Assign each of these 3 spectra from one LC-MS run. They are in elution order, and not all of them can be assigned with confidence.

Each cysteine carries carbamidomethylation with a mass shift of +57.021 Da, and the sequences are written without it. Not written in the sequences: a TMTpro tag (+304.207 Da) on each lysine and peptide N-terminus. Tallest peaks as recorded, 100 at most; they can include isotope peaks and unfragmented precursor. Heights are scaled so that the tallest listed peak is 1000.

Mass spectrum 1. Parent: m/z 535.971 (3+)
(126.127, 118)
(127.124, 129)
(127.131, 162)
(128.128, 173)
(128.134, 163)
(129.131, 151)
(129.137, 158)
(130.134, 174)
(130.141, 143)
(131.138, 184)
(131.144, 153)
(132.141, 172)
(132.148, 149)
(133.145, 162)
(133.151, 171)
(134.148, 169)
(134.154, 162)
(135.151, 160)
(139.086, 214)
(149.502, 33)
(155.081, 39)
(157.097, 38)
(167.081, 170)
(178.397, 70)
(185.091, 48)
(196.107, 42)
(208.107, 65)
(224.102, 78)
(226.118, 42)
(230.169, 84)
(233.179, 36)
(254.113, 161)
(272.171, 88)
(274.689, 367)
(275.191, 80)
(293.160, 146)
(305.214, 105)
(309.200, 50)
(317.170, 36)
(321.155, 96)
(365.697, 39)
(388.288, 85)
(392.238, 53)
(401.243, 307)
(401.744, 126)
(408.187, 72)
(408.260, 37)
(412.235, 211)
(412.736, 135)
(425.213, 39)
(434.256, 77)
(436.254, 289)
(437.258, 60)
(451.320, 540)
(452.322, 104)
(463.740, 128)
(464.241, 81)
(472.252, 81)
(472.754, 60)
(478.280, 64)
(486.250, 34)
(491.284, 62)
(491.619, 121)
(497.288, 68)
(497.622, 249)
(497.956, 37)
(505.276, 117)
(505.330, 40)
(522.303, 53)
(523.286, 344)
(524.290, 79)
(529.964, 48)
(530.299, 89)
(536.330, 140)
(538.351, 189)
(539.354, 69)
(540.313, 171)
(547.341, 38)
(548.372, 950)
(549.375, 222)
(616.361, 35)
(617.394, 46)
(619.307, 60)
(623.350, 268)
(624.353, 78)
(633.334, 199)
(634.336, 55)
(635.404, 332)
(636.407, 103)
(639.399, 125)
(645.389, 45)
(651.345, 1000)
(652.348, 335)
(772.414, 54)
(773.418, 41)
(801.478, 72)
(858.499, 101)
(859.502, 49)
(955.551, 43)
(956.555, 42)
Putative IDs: {"MSQPGS[Dehydrated]PSPK": "75%", "MSQPGSPS[Dehydrated]PK": "15%", "something else": "10%"}
The doubt is over which residue is modified.
Explained peaks (best match): 651.345 b3, 548.372 y2, 451.320 y1, 274.689 y2++, 523.286 b2, 652.348 b3 iso1, 635.404 y3, 401.243 y5++, 436.254 b1, 623.350 a3, 549.375 y2 iso1, 139.086 int(S[Dehydrated]P-CO), 633.334 b3-H2O, 131.138 tag reporter, 130.134 tag reporter, 128.128 tag reporter, 132.141 tag reporter, 133.151 tag reporter, 167.081 int(S[Dehydrated]P), 134.148 tag reporter, 128.134 tag reporter, 127.131 tag reporter, 133.145 tag reporter, 134.154 tag reporter, 254.113 int(S[Dehydrated]PS), 135.151 tag reporter, 129.137 tag reporter, 131.144 tag reporter, 129.131 tag reporter, 132.148 tag reporter, 130.141 tag reporter, 127.124 tag reporter, 401.744 y5++ iso1, 126.127 tag reporter, 505.276 b2-H2O, 305.214 intact tag, 452.322 y1 iso1, 636.407 y3 iso1, 858.499 y6, 321.155 int(PGS[Dehydrated]P), 530.299 parent-H2O+++ iso1, 275.191 y2++ iso1, 524.290 b2 iso1, 224.102 int(PGS[Dehydrated]), 624.353 a3 iso1, 408.187 int(PGS[Dehydrated]PS), 801.478 y5, 478.280 y7++, 437.258 b1 iso1, 634.336 b3-H2O iso1, 392.238 y5-H2O++, 309.200 y3-H2O++, 859.502 y6 iso1, 529.964 parent-H2O+++, 185.091 int(PS), 617.394 y3-H2O, 955.551 y7, 226.118 int(QP), 956.555 y7 iso1, 155.081 int(PG), 157.097 int(PS-CO), 408.260 a1

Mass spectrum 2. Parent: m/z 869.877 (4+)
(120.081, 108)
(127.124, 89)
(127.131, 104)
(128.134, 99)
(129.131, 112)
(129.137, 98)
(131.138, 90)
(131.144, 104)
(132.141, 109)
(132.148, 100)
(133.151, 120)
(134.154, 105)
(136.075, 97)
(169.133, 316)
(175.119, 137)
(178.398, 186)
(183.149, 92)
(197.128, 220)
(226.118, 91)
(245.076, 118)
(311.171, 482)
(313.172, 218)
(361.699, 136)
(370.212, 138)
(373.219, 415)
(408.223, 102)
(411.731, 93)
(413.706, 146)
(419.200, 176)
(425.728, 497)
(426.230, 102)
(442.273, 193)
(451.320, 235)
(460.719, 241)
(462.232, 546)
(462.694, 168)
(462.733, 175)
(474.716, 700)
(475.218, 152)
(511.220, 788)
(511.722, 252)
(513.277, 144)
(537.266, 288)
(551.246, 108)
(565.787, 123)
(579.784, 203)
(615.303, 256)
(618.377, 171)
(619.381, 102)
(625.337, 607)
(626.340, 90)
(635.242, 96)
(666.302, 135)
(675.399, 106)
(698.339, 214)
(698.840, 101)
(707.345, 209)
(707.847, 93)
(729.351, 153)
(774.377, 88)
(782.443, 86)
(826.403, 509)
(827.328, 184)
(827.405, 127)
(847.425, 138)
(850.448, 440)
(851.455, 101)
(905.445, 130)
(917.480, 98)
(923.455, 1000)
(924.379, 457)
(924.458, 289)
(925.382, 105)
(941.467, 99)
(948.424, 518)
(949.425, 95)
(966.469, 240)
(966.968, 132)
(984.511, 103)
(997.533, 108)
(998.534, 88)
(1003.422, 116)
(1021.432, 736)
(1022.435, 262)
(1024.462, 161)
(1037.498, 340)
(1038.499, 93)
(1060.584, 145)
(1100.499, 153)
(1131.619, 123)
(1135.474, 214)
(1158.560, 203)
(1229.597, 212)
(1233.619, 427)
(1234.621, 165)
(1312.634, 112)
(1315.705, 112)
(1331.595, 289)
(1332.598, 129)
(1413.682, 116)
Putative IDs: {"HGGS[Phospho]PQPLAT[Phospho]TPLS[Phospho]QEPVNPPSEAS[Phospho]PTR": "60%", "HGGS[Phospho]PQPLATT[Phospho]PLS[Phospho]QEPVNPPSEAS[Phospho]PTR": "35%"}
The doubt is over which residue is modified.
Explained peaks (best match): 923.455 y9-H3PO4, 511.220 y9++, 1021.432 y9, 474.716 b6++, 625.337 b4-H3PO4, 462.232 y9-H3PO4++, 948.424 b6, 826.403 y8-H3PO4, 425.728 b6-H3PO4++, 311.171 int(PVN), 924.379 y8, 850.448 b6-H3PO4, 1233.619 y12-H3PO4, 373.219 y3, 1037.498 y10-H3PO4, 169.133 int(PV-CO), 924.458 y9-H3PO4 iso1, 1331.595 y12, 1022.435 y9 iso1, 615.303 b9++, 511.722 y9++ iso1, 197.128 int(PV), 313.172 b4-H3PO4++, 1135.474 y10, 1229.597 b9, 707.345 b11-H3PO4++, 1158.560 b8, 579.784 b8++, 442.273 b1, 827.328 y7, 462.733 y9-H3PO4++ iso1, 462.694 y8++, 1234.621 y12-H3PO4 iso1, 1024.462 b16-H3PO4++, 729.351 y7-H3PO4, 475.218 b6++ iso1, 413.706 y8-H3PO4++, 1060.584 b8-H3PO4, 513.277 y5-H3PO4, 175.119 y1, 361.699 b5-H3PO4++, 666.302 y12++, 1332.598 y12 iso1, 827.405 y8-H3PO4 iso1, 1131.619 b9-H3PO4, 133.151 tag reporter, 1003.422 y9-H2O, 1413.682 b11-H3PO4, 129.131 tag reporter, 1312.634 b10-H3PO4, 132.141 tag reporter, 925.382 y8 iso1, 134.154 tag reporter, 127.131 tag reporter, 131.144 tag reporter, 408.223 int(PVNP), 426.230 b6-H3PO4++ iso1, 851.455 b6-H3PO4 iso1, 132.148 tag reporter, 128.134 tag reporter, 129.137 tag reporter, 635.242 int(PLS[Phospho]QE), 949.425 b6 iso1, 1038.499 y10-H3PO4 iso1, 707.847 b11-H3PO4++ iso1, 226.118 int(PQ), 131.138 tag reporter, 626.340 b4-H3PO4 iso1, 127.124 tag reporter

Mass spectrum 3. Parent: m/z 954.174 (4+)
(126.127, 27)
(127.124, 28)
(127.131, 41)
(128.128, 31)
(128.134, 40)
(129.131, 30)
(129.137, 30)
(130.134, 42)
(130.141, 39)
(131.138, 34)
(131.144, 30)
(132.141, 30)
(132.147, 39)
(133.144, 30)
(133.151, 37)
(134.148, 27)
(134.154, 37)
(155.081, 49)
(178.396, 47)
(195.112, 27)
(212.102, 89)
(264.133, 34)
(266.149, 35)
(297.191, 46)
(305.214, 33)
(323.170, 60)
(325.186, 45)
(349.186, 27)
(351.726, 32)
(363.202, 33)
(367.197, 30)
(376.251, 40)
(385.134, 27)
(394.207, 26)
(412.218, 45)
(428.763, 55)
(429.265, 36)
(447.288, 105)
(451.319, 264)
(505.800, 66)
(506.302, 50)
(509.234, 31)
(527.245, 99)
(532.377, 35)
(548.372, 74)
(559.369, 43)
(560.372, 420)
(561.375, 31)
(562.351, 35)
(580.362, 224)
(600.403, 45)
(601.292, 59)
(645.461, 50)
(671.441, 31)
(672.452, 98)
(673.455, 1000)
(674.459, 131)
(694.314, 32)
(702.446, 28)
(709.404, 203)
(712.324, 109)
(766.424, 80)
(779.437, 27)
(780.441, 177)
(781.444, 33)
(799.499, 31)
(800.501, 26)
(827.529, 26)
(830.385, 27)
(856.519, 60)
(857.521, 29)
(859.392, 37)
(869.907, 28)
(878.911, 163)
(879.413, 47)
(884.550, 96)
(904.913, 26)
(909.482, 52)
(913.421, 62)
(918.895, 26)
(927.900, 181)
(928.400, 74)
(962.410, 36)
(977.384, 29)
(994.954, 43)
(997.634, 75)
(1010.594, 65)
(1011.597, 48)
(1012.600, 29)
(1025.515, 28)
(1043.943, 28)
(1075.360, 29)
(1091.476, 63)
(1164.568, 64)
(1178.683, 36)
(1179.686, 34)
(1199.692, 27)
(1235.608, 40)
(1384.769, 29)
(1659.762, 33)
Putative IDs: {"AALIPGGLSDGQFYS[Phospho]PPES[Phospho]EAGS[Phospho]EEAEEK": "95%"}
PTMs: phosphorylation on S15, phosphorylation on S19 and phosphorylation on S23
Explained peaks: 673.455 b4, 560.372 b3, 451.319 y1, 580.362 y2, 709.404 y3, 927.900 y14-H3PO4++, 780.441 y4, 674.459 b4 iso1, 447.288 b2, 527.245 int(PGGLSD), 884.550 b7, 212.102 int(PGG), 997.634 b8, 928.400 y14-H3PO4++ iso1, 1164.568 y8-H3PO4, 909.482 y5, 645.461 a4, 155.081 int(PG), 325.186 int(IPGG), 412.218 int(PGGLS), 130.134 tag reporter, 127.131 tag reporter, 376.251 b1, 128.134 tag reporter, 1235.608 y9-H3PO4, 132.147 tag reporter, 130.141 tag reporter, 133.151 tag reporter, 134.154 tag reporter, 562.351 y2-H2O, 532.377 a3, 131.138 tag reporter, 781.444 y4 iso1, 305.214 intact tag, 128.128 tag reporter, 561.375 b3 iso1, 129.131 tag reporter, 131.144 tag reporter, 129.137 tag reporter, 132.141 tag reporter, 133.144 tag reporter, 1384.769 b12, 127.124 tag reporter, 134.148 tag reporter, 1199.692 b10, 126.127 tag reporter, 195.112 int(PP), 827.529 b6

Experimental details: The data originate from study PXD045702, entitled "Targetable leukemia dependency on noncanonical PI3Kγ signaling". Organism of origin: Homo sapiens. The sample: extract: phosphopeptide enrichment (Fe-NTA). Digested with trypsin. Instrument: Orbitrap Fusion Lumos, HCD.